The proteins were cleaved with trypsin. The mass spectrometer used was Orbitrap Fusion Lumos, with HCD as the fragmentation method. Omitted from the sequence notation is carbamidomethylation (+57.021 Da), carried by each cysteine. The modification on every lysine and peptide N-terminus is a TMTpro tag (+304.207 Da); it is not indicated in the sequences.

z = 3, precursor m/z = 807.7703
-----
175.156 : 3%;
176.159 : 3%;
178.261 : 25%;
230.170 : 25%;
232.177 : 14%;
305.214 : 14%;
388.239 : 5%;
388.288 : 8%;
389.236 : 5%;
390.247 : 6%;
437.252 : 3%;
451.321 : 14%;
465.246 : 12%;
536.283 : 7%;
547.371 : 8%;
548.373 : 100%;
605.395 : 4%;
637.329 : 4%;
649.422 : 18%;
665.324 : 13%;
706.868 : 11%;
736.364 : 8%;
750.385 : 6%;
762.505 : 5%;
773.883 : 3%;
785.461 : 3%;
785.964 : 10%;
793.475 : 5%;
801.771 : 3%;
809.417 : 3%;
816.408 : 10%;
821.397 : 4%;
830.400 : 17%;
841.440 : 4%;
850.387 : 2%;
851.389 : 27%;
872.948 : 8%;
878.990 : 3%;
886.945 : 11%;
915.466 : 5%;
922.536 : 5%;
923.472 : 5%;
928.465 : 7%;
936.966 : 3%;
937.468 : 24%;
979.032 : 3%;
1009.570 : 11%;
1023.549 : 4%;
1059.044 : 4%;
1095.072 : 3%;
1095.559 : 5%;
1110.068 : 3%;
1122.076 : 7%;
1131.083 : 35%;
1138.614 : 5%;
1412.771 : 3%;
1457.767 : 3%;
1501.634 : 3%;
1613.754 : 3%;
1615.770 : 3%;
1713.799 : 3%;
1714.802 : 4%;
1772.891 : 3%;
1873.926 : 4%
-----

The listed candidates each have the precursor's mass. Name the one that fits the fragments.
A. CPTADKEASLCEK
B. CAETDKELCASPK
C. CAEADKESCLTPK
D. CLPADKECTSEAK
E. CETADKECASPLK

C, CAEADKESCLTPK.

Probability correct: 0.99
Assignments:
305.214 cleaved tag
437.252 a1
451.321 y1
465.246 b1
536.283 b2
548.373 y2
637.329 a3
649.422 y3
665.324 b3
706.868 b7++
736.364 b4
750.385 b8++
762.505 y4
785.964 y8++
801.771 parent-H2O+++
809.417 internal KESC
821.397 b9-H2O++
830.400 b9++
851.389 b5
878.990 y10++
886.945 b10++
922.536 y5
928.465 b11-H2O++
937.468 b11++
979.032 y12++
1009.570 y6
1138.614 y7
1772.891 b10
1873.926 b11